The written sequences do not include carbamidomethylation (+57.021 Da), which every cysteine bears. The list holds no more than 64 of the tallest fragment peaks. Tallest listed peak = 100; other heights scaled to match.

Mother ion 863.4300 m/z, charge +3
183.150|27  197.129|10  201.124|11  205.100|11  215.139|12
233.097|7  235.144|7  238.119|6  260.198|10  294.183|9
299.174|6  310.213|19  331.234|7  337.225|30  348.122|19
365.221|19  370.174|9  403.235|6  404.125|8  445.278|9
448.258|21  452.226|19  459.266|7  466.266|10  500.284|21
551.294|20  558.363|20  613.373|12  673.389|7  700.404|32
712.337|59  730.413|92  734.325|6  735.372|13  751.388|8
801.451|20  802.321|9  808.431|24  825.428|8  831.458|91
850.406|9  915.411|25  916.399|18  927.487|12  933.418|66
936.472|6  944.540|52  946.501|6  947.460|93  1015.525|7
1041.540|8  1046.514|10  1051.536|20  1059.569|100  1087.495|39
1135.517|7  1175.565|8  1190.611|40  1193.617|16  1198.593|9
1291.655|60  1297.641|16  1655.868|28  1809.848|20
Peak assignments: 197.129 [b(2)-H2O], 205.100 [internal TM-CO], 215.139 [b(2)], 233.097 [internal TM], 260.198 [y(2)], 299.174 [internal LNA], 310.213 [b(3)-H2O], 331.234 [y(3)], 348.122 [internal TMD], 365.221 [internal PGPI], 404.125 [internal CDQ], 445.278 [y(4)], 459.266 [b(4)], 466.266 [internal PGPIT], 558.363 [y(5)], 673.389 [y(6)], 730.413 [y(7)], 734.325 [b(6)], 831.458 [y(8)], 915.411 [b(8)-H2O], 916.399 [b(8)-NH3], 933.418 [b(8)], 944.540 [y(9)], 1059.569 [y(10)], 1087.495 [b(10)], 1190.611 [y(11)], 1291.655 [y(12)], 1297.641 [b(12)], 1655.868 [y(16)]
What it could be:
1) LTLMCDQAPGPITMDLTGDLNALK: 0.99
PTMs: only the fixed ones
Formula: C110H186N28O37S3
Calculated mass: 2587.2696 Da
Explained intensity: 57%
Backbone bonds with an ion: 16 of 23
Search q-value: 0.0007
Stretches of unproven order: L1-T2, L3-M4, C5-D6, Q7-A8, P9-G10, P11-I12, L23-K24

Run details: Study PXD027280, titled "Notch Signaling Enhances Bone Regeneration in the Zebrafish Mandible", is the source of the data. Species of origin: Danio rerio. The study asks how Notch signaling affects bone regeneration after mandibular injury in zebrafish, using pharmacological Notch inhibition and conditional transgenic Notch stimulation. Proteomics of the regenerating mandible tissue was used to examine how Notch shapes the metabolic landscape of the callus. Conditions of this sample: material: regenerating mandible tissue. The proteins had been digested by trypsin. Instrument: Q Exactive HF. Fragments with a clear isotope pattern were recalculated as singly charged ions.